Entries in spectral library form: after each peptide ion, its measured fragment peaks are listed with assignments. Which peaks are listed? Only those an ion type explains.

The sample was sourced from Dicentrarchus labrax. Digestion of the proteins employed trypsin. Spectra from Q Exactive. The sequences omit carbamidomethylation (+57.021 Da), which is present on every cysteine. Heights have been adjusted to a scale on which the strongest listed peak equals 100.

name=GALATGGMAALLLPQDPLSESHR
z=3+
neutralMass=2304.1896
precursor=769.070
mz | abundance | Annotation
1165.561 | 100 | y10
825.421 | 62 | y7
242.150 | 31 | b3
1278.646 | 18 | y11
583.283 | 14 | y10^2
940.449 | 13 | y8
341.146 | 12 | int. PQD
1391.734 | 9 | y12
175.119 | 9 | y1
896.466 | 8 | b11-H2O
399.209 | 8 | y3
313.187 | 8 | b4
226.119 | 7 | int. PQ
615.284 | 7 | y5
211.144 | 6 | int. LP
173.092 | 6 | int. AT
185.129 | 6 | int. AL
216.098 | 5 | int. TGG
1148.538 | 5 | y10-NH3
1068.507 | 5 | y9
1009.547 | 5 | b12-H2O
230.114 | 5 | int. ATG
923.416 | 5 | y8-NH3
256.165 | 5 | int. ALA
285.192 | 5 | a4
783.380 | 5 | b10-H2O
369.249 | 4 | int. AALL
183.149 | 4 | int. LP-CO
801.397 | 4 | b10
Confidence: 0.99

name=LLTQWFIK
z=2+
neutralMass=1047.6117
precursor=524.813
mz | abundance | Annotation
86.097 | 100 | immonium L/I
199.180 | 28 | a2
120.081 | 11 | immonium F
129.102 | 10 | y1-H2O
147.113 | 10 | y1
822.450 | 9 | y6
230.113 | 6 | int. TQ
130.086 | 6 | y1-NH3
416.192 | 6 | int. TQW
84.045 | 5 | immonium Q-NH3
227.175 | 5 | b2
593.344 | 5 | y4
84.081 | 5 | immonium K-NH3
260.197 | 4 | y2
334.154 | 4 | int. WF
407.265 | 4 | y3
74.061 | 3 | immonium T
159.091 | 3 | immonium W
101.071 | 3 | immonium Q
704.374 | 2 | y5-NH3
215.139 | 2 | int. LT
343.197 | 2 | int. LTQ
563.258 | 2 | int. TQWF
Confidence: 0.98

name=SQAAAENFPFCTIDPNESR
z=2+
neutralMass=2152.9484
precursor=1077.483
mz | abundance | Annotation
602.289 | 100 | y5
1335.596 | 54 | y11
287.135 | 17 | b3
216.098 | 17 | b2
262.151 | 10 | y2
1483.672 | 10 | y12 isotope
1596.711 | 9 | y13
819.364 | 9 | b8
358.171 | 8 | b4
1482.660 | 7 | y12
717.315 | 6 | y6
429.210 | 5 | b5
830.404 | 5 | y7
Confidence: 0.99